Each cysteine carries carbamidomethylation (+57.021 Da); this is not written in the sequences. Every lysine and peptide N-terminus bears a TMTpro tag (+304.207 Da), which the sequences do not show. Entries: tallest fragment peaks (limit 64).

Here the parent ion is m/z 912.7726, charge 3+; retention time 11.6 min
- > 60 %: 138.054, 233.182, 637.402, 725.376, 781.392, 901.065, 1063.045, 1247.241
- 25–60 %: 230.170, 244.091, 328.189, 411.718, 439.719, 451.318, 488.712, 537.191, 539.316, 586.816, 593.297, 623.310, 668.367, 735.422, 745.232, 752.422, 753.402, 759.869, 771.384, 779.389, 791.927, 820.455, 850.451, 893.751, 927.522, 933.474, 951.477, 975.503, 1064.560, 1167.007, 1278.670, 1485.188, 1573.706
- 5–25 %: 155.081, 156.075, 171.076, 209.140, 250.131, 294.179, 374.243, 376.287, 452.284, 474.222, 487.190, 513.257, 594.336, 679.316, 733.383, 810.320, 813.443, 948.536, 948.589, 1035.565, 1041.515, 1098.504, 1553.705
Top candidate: SFEGPEIVDCDGCTIDWK
P(correct): 0.99
Close rivals: none
Chemical formula: C107[13C]14H184N24[15N]4O39S2 | Matched intensity: 26% | Bonds covered: 11 of 17 | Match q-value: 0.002 | From protein: Nucleosome assembly protein 1-like 4 (NAP1L4, Q99733) | Residues: 238-255 | Taxon: Homo sapiens
Peak assignments: 328.189 -> internal IVD | 451.318 -> y1 | 539.316 -> b2 | 637.402 -> y2 | 668.367 -> b3 | 725.376 -> b4 | 752.422 -> y3 | 933.474 -> b6-H2O | 948.536 -> y5-H2O | 951.477 -> b6 | 1064.560 -> b7 | 1278.670 -> b9 | 1553.705 -> b11 | 1573.706 -> y10

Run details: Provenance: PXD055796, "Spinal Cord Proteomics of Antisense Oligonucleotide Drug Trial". Sample organism: Homo sapiens. Experimental condition: run type: fraction series; material: spinal cord tissue; extract: high-pH reversed-phase peptide fraction; fraction: 60. Cleavage enzyme: trypsin. Measured on Orbitrap Astral (HCD).